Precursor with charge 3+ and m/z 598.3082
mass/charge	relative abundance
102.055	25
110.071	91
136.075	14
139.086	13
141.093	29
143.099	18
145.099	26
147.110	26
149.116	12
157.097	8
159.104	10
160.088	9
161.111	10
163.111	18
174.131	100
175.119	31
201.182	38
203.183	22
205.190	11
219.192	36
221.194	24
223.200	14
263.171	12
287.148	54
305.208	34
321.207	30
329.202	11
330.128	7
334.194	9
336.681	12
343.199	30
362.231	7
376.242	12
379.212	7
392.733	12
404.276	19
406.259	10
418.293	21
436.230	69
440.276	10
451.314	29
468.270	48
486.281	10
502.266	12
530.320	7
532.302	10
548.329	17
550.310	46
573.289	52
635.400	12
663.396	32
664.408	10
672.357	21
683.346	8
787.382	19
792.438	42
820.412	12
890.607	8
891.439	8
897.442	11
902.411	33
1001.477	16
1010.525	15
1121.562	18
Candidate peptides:
- (itraq8)-TSGLEVDDVHGGFR (prob. 0.99)
PTMs: an iTRAQ 8-plex tag on the N-terminus | Calculated monoisotopic mass: 1791.9058 Da | Mass error: -1.7 ppm | Matched intensity: 42% | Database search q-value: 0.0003 | Observed mass: 1791.903 Da
Ion assignments: [(110.071, "immonium H"), (436.230, "y4+"), (287.148, "y5++"), (573.289, "y5+"), (550.310, "b3+"), (792.438, "b5+"), (902.411, "y8+"), (663.396, "b4+"), (175.119, "y1+"), (102.055, "immonium E"), (672.357, "y6+"), (787.382, "y7+"), (1121.562, "b8+"), (1001.477, "y9+"), (635.400, "a4+"), (336.681, "y6++"), (532.302, "b3-H2O+"), (406.259, "b1+"), (379.212, "y3+"), (330.128, "internal-VDD")]

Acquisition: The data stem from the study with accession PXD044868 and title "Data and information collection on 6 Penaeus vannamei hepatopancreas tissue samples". Origin (species): Penaeus vannamei. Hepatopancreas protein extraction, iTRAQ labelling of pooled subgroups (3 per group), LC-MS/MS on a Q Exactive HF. Sample conditions: material: hepatopancreas; treatment: white spot syndrome virus infection; time: 12 h post infection. Digestion protease: trypsin. Acquired on Q Exactive HF.